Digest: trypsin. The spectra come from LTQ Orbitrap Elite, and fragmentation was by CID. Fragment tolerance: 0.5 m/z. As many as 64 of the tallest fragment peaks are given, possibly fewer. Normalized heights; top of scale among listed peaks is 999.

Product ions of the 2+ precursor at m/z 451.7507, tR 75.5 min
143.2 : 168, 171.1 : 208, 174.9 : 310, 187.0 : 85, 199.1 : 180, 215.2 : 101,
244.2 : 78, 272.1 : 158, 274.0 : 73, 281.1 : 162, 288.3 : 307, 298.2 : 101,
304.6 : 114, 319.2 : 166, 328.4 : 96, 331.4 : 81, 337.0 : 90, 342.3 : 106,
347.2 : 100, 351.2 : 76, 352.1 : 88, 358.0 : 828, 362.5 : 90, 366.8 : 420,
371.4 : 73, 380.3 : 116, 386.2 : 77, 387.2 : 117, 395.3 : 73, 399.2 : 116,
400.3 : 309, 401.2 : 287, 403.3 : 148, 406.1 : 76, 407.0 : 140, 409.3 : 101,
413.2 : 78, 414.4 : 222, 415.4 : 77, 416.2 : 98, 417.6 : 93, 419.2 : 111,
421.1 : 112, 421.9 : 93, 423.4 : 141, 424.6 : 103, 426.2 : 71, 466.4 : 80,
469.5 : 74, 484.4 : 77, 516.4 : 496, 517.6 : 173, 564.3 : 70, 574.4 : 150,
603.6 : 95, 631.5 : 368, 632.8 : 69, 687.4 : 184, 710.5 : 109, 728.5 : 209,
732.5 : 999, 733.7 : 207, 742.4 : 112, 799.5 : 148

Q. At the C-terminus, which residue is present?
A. Arginine, i.e. R.

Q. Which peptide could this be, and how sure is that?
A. {"GLTDDLIR": "99%"}

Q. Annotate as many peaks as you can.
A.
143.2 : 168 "a2", 171.1 : 208 "b2", 174.9 : 310 "y1", 187.0 : 85 "none", 199.1 : 180 "none", 215.2 : 101 "none",
244.2 : 78 "a3", 272.1 : 158 "b3", 274.0 : 73 "none", 281.1 : 162 "none", 288.3 : 307 "y2", 298.2 : 101 "none",
304.6 : 114 "none", 319.2 : 166 "none", 328.4 : 96 "none", 331.4 : 81 "none", 337.0 : 90 "none", 342.3 : 106 "none",
347.2 : 100 "none", 351.2 : 76 "none", 352.1 : 88 "none", 358.0 : 828 "none", 362.5 : 90 "none", 366.8 : 420 "y6++",
371.4 : 73 "none", 380.3 : 116 "none", 386.2 : 77 "none", 387.2 : 117 "b4", 395.3 : 73 "none", 399.2 : 116 "none",
400.3 : 309 "none", 401.2 : 287 "none", 403.3 : 148 "none", 406.1 : 76 "none", 407.0 : 140 "none", 409.3 : 101 "none",
413.2 : 78 "none", 414.4 : 222 "none", 415.4 : 77 "none", 416.2 : 98 "none", 417.6 : 93 "none", 419.2 : 111 "none",
421.1 : 112 "none", 421.9 : 93 "none", 423.4 : 141 "y7++", 424.6 : 103 "none", 426.2 : 71 "none", 466.4 : 80 "none",
469.5 : 74 "none", 484.4 : 77 "b5-H2O", 516.4 : 496 "y4", 517.6 : 173 "y4 M+1", 564.3 : 70 "none", 574.4 : 150 "none",
603.6 : 95 "none", 631.5 : 368 "y5", 632.8 : 69 "none", 687.4 : 184 "none", 710.5 : 109 "b7-H2O", 728.5 : 209 "b7",
732.5 : 999 "y6", 733.7 : 207 "y6 M+1", 742.4 : 112 "none", 799.5 : 148 "none"

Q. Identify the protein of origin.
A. Cystathionine beta-lyase, chloroplastic (LOC123160296, A0A3B6SDY9, Triticum aestivum), residues 439 to 446.

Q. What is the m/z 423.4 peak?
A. The peak at m/z 423.4 is assigned to y7++, which represents the last 7 residues (LTDDLIR), charge 2+.

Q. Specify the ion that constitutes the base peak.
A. The peak at m/z 732.5 belongs to y6, i.e. the last 6 residues (TDDLIR), charge 1+.